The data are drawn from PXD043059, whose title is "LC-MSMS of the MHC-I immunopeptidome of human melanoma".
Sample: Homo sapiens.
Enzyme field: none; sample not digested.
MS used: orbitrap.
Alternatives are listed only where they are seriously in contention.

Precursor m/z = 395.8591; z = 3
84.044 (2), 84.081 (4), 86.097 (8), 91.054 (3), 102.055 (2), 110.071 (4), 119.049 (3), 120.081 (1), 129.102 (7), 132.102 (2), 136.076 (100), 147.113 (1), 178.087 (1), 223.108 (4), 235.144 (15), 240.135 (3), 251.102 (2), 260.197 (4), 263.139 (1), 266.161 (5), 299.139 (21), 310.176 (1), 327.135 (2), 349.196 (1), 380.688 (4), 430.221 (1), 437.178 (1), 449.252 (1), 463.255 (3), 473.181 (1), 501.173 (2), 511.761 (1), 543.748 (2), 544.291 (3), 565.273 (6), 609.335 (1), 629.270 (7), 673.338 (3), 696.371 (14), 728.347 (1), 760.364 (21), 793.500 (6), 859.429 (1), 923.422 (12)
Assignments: imm E-H2O (84.044), imm K-NH3 (84.081), imm L/I (86.097), imm E (102.055), imm H (110.071), y1 (132.102), imm Y (136.076), internal YS-CO (223.108), a2 (235.144), internal YS (251.102), y2 (260.197), b2 (263.139), internal HK (266.161), internal YY-CO (299.139), internal YY (327.135), y6++ (380.688), internal SEM[Oxidation]H (501.173), y8++ (543.748), y4 (544.291), y5-CH4SO (609.335), y5 (673.338), y6-CH4SO (696.371), y6 (760.364), y7-CH4SO (859.429), y7 (923.422)
Peptide call: VYYSEM[Oxidation]HKI
How sure: 99%
Modified residues: oxidation on M6 | Theoretical neutral mass: 1184.5536 Da | Share of listed intensity explained: 82% | Bonds covered: 7 of 8 | Source protein: Bridging integrator 3 (BIN3, Q9NQY0) | Position in protein: 207-215 | Residues whose order the peaks leave open: M6-H7